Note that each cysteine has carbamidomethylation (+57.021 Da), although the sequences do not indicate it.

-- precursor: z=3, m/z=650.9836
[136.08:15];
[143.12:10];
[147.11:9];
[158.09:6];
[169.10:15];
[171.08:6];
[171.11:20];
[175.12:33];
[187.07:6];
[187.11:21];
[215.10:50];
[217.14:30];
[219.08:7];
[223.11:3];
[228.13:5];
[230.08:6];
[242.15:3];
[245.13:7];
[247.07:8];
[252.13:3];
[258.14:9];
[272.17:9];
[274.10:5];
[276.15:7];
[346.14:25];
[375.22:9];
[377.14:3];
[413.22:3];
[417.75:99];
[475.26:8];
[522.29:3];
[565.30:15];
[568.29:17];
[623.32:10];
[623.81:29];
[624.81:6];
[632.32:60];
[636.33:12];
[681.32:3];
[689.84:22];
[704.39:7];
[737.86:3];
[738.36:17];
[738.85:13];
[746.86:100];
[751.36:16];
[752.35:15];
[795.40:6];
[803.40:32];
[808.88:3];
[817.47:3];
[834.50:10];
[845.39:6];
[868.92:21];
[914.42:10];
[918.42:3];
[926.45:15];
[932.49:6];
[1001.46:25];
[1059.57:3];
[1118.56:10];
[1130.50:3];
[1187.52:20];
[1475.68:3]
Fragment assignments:
y13^2+	746.86
y7^2+	417.75
y11^2+	632.32
b2	215.10
y1	175.12
y14^2+	803.40
int. MI-CO	217.14
y11-NH3^2+	623.81
b3	346.14
y12^2+	689.84
y15^2+	868.92
a2	187.11
y10^2+	568.29
y5	565.30
imm. Y	136.08
y11-H2O^2+	623.32
y7	834.50
y10-NH3	1118.56
int. DM	247.07
y8^2+	475.26
int. MI	245.13
y6-NH3	704.39
int. DM-CO	219.08
int. ND	230.08
y1-NH3	158.09
y8-NH3	932.49
int. GE	187.07
int. IN	228.13
y7-NH3	817.47
y13-NH3	1475.68
y13-H2O^2+	737.86
First choice: VDMINDQGEDIRGAYVR
Reliability: secure
Other candidates: none in contention
PTMs: none; Molecular formula: C81H131N25O29S; Theoretical neutral mass: 1949.9265 Da; Matched intensity: 70%; Cleavages seen: 10 of 16; Precursor neutral mass: 1949.929 Da

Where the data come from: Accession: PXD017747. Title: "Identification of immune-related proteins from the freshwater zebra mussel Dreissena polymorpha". The sample was prepared from Dreissena polymorpha. Enzyme: trypsin. Instrument of acquisition: Q Exactive HF.